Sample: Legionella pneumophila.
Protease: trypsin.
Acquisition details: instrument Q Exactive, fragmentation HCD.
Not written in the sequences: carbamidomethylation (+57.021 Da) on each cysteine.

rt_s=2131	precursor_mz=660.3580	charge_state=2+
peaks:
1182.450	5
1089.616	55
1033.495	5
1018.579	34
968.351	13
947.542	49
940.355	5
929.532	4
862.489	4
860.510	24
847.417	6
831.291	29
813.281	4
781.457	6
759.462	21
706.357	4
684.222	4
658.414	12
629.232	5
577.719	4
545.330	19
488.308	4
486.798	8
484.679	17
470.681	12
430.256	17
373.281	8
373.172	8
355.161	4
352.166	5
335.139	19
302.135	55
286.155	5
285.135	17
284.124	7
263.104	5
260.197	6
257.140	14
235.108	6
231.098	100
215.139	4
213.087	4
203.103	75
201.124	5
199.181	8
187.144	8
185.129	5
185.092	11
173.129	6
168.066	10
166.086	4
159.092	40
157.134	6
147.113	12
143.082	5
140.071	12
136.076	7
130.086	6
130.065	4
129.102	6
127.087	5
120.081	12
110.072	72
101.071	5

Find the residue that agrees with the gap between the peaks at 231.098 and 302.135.
Taking the difference yields 71.037, in agreement with alanine (A), residue mass 71.037.

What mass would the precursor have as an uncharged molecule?
Applying (m/z − 1.00728) × 2 yields 1318.701 Da.

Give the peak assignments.
129.102 y1-H2O, 130.086 y1-NH3, 143.082 internal AA, 147.113 y1, 187.144 internal TL-CO, 203.103 a2, 213.087 b2-H2O, 215.139 internal TL, 231.098 b2, 260.197 y2, 284.124 b3-H2O, 302.135 b3, 355.161 b4-H2O, 373.172 b4, 373.281 y3, 488.308 y4, 545.330 y5, 658.414 y6, 759.462 y7, 860.510 y8, 929.532 y9-H2O, 947.542 y9, 1018.579 y10, 1089.616 y11

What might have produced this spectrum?
TEAASTTLGDLLK
Confidence in the match: 99%

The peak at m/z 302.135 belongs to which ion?
Ion: b3. m/z: 302.135. Corresponds to the first 3 residues (TEA), charge 1+.

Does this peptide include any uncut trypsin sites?
Zero missed sites.

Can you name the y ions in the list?
y1, y2, y3, y4, y5, y6, y7, y8, y9, y10 and y11.